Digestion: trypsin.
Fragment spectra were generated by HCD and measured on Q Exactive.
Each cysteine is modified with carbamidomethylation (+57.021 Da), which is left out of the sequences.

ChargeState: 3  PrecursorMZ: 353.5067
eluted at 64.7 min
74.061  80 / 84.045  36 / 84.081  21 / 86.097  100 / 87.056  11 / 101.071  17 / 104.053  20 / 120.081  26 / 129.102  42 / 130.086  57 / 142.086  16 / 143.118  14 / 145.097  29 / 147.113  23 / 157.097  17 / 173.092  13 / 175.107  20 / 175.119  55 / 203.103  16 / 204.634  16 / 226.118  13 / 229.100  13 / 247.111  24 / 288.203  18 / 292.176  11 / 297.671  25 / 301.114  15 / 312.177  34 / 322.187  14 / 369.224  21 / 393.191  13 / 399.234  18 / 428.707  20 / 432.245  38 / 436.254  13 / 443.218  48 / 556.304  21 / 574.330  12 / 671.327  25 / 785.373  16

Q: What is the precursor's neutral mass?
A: First m/z − 1.00728, then × 3: 1057.498 Da.

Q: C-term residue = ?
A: Arginine, written R.

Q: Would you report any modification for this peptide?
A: No, none.

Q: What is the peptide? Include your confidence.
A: TTANDLMHR
Certainty: very strong, 99%

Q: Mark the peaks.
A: 74.061 is a1 | 86.097 is imm. L/I | 87.056 is imm. N | 104.053 is imm. M | 145.097 is int(TA-CO) | 173.092 is int(TA) | 175.107 is a2 | 175.119 is y1 | 203.103 is b2 | 301.114 is int(AND) | 312.177 is y2 | 393.191 is y6^2+ | 428.707 is y7^2+ | 443.218 is y3 | 556.304 is y4 | 671.327 is y5 | 785.373 is y6

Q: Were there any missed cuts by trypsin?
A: Missed sites: 0.

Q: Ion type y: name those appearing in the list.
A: y1, y2, y3, y4, y5, y6 and y7.

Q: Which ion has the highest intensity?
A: The peak at m/z 86.097 belongs to imm. L/I, i.e. the immonium ion of leucine or isoleucine.